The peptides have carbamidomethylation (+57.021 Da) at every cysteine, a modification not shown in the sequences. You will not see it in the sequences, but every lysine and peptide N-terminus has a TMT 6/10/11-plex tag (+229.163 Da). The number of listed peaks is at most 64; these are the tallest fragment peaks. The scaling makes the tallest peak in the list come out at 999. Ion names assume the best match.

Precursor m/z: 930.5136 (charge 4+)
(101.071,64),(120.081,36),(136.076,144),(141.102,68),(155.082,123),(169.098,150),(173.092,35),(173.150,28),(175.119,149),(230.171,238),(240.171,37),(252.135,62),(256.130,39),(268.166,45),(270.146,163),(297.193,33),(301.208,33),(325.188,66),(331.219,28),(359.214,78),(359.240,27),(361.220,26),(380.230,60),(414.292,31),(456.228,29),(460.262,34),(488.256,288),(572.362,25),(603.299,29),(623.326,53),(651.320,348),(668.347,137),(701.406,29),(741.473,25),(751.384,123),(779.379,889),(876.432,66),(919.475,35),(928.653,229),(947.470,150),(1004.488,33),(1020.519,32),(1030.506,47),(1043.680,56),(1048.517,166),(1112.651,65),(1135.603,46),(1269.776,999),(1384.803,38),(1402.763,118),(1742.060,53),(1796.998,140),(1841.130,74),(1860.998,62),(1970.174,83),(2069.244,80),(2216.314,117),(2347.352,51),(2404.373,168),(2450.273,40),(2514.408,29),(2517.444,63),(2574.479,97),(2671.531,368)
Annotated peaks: 175.119 (y1 +R), 359.240 (y3 +LA), 928.653 (y6 +KVI), 1043.680 (y7 +D), 1269.776 (y9 +PE), 1384.803 (y10 +D), 1742.060 (y11 +K), 1841.130 (y12 +V), 1970.174 (y13 +E), 2069.244 (y14 +V), 2216.314 (y15 +F), 2347.352 (y16 +M), 2404.373 (y17 +G), 2517.444 (y18 +L), 2574.479 (y19 +G), 2671.531 (y20 +P), 359.214 (b1 +E), 488.256 (b2 +E), 651.320 (b3 +Y), 779.379 (b4 +Q), 876.432 (b5 +P), 947.470 (b6 +A), 1048.517 (b7 +T), 2450.273 (b18), 1030.506 (b7-H2O), 331.219 (a1), 460.262 (a2), 623.326 (a3), 751.384 (a4), 919.475 (a6), 1020.519 (a7), 141.102 (PA-CO internal), 155.082 (PG internal), 169.098 (PA internal), 173.092 (AT internal), 252.135 (PAT-H2O internal), 256.130 (TPG internal), 268.166 (PGL internal), 270.146 (PAT internal), 325.188 (PGLG internal), 456.228 (PGLGM internal), 572.362 (VKD internal), 603.299 (PGLGMF internal), 701.406 (EVKD internal), 101.071 (imm Q), 120.081 (imm F), 136.076 (imm Y), 230.171 (intact tag)
Assignment: EEYQPATPGLGMFVEVKDPEDKVILAR [99%]
PTMs: only the fixed ones
Error: -0.2 ppm
Cleavages seen: 22 of 26
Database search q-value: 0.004
Protein: Transmembrane emp24 domain-containing protein 9 (TMED9, Q9BVK6)
Protein positions: 74-100
Taxon: Homo sapiens
Neutral mass: 3718.025 Da
Residues whose order the peaks leave open: P19-E20, K22-I24, L25-A26

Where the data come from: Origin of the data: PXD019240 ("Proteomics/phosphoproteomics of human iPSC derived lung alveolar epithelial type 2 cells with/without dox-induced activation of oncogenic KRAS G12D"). The sample originates from Homo sapiens. Sample details: strain: iPSC line with NKX2-1 GFP and SFTPC tdTomato reporters; material: iPSC-derived alveolar epithelial type 2 cells; genotype: doxycycline-inducible KRAS G12D in AAVS1; extract: whole proteome; tmt mix: doxycycline vs vehicle. Proteins were proteolysed with trypsin. These spectra were measured on Q Exactive HF-X. Fragments with a clear isotope pattern were recalculated as singly charged ions.